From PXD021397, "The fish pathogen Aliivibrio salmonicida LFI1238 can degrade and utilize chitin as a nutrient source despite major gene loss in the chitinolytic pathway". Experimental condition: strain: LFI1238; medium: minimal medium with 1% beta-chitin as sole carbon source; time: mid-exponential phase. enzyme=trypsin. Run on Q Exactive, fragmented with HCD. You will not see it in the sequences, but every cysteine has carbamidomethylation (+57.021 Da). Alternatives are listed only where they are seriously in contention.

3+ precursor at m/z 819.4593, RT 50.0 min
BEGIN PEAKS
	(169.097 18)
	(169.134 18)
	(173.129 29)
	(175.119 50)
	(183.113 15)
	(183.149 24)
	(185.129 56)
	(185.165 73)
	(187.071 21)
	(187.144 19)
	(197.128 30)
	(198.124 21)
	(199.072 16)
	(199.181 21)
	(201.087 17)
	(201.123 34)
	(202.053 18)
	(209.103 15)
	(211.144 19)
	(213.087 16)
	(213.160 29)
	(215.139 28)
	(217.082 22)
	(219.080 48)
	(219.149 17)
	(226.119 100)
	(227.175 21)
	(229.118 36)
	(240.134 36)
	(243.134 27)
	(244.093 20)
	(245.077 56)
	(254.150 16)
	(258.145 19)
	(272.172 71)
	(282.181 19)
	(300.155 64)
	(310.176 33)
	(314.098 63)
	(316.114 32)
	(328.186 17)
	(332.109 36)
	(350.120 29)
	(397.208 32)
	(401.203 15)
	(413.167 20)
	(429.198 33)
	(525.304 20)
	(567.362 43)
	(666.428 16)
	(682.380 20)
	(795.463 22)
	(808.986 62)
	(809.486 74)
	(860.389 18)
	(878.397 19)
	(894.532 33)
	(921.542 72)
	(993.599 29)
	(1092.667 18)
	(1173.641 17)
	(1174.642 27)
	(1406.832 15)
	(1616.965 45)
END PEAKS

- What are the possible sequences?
  ALDESVPQPLADKVVVLTGTLYK (0.99)

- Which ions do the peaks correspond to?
  809.49 y15^2 isotope | 921.54 y17^2 | 300.16 b3 | 314.10 int DES-18 | 808.99 y15^2 | 185.13 b2 | 1616.97 y15 | 332.11 int DES | 310.18 y2 | 429.20 b4 | 894.53 y8 | 397.21 int PLAD | 993.60 y9 | 795.46 y7 | 682.38 y6 | 525.30 int PLADK | 282.18 int PLA | 1092.67 y10 | 401.20 a4 | 1406.83 y13

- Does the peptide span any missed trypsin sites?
  1, C-terminal to K13.